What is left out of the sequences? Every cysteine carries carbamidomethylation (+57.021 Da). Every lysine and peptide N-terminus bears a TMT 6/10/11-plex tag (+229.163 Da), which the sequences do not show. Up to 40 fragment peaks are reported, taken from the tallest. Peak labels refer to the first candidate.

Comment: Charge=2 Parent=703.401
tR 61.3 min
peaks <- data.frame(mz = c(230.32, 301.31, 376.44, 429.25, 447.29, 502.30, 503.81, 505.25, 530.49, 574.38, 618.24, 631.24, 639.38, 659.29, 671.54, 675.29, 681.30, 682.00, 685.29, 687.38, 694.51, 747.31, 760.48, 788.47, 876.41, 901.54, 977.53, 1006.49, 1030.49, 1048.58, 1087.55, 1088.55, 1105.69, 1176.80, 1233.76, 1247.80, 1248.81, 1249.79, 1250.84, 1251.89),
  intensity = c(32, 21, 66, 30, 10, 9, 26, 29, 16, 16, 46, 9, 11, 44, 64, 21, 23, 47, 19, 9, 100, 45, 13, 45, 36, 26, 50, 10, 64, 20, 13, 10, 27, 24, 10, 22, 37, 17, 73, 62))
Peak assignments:
ion	m/z
y1 +K	376.44
y2 +E	505.25
y3 +L	618.24
y4 +E	747.31
y5 +E	876.41
y6 +T	977.53
y7 +Q	1105.69
b1 +A	301.31
b2 +Q	429.25
b3 +T	530.49
b4 +E	659.29
b5 +E	788.47
b6 +L	901.54
b7 +E	1030.49
y7-H2O	1087.55
a3	502.30
a4	631.24
a5	760.48
parent-H2O^2+	694.51
y7-H2O isotope	1088.55
Peptide candidates:
  AQTEELEK - confident, 99%
Mods: only the fixed ones
Chemical formula: C55[13C]8H106N12[15N]2O21
Calculated mass: 1404.7866 Da
Intensity explained: 56%
Backbone bonds with an ion: 7 of 7
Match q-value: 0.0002
Organism: Paratrimastix pyriformis
Neutral mass: 1404.787 Da
Order taken from the database: none

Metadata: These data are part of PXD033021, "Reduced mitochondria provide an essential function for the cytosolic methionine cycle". Taxon: Paratrimastix pyriformis. Conditions of this sample: material: cells; tmt channels: differential centrifugation subcellular fractions (LOPIT). Enzyme used for proteolysis: trypsin. The instrument in this experiment was Orbitrap Fusion; ions were fragmented by CID. Low-resolution MS/MS; allow 0.5 m/z on fragment masses.